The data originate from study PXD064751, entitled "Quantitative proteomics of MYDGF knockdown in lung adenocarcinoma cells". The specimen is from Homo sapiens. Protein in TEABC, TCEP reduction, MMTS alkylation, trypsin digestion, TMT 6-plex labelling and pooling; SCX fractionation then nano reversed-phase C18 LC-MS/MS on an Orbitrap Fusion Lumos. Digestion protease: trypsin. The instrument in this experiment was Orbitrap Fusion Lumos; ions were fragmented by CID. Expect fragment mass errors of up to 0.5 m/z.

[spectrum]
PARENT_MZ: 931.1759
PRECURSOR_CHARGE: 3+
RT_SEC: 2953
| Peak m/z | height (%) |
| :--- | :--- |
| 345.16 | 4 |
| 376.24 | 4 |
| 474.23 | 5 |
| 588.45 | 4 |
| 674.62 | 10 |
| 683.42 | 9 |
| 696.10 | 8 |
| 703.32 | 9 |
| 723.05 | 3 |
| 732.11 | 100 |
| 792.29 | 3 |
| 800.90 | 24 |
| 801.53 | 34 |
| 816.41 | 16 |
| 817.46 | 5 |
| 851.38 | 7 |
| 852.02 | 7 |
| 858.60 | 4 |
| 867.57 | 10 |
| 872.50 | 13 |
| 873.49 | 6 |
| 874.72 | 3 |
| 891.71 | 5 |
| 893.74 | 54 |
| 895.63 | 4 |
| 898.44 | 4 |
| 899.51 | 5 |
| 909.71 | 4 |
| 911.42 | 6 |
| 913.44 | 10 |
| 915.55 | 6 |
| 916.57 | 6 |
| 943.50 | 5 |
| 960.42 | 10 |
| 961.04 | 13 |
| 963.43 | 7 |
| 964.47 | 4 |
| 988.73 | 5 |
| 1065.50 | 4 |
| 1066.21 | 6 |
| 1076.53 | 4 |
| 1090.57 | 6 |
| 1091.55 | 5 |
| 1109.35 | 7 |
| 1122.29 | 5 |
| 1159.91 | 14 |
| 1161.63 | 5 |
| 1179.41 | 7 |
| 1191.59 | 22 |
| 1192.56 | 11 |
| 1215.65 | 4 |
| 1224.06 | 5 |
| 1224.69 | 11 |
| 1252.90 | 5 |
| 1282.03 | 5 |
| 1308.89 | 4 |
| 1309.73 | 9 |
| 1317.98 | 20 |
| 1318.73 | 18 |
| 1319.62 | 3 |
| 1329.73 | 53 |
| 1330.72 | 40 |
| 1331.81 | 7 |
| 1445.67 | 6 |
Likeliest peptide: (tmt)-DETGAIFIDRDPAAFAPILNFLR
Certainty: 99%
Chemical formula: C126[13C]4H200N31[15N]O36; Monoisotopic mass: 2790.4908 Da; Mass error: +5.4 ppm; Bond coverage: 15 of 22; Neutral mass: 2790.506 Da; Order not shown by the fragments: T3-A5, P12-A13, P17-I18, N20-R23
Labelled peaks: b1 (345.16), b2 (474.23), b10++ (674.62), b5 (703.32), b11++ (732.11), y14++ (800.90), b6 (816.41), b6 iso1 (817.46), b14++ (851.38), y15++ (858.60), y7 (872.50), y7 iso1 (873.49), y8 (943.50), b16++ (960.42), b7 (963.43), b7 iso1 (964.47), y17++ (988.73), b18++ (1065.50), b8 (1076.53), y9 (1090.57), b19++ (1122.29), y21++ (1159.91), y10 (1161.63), b9 (1191.59), b9 iso1 (1192.56), y22++ (1224.06), y12 (1329.73), y12 iso1 (1330.72), b11-NH3 (1445.67)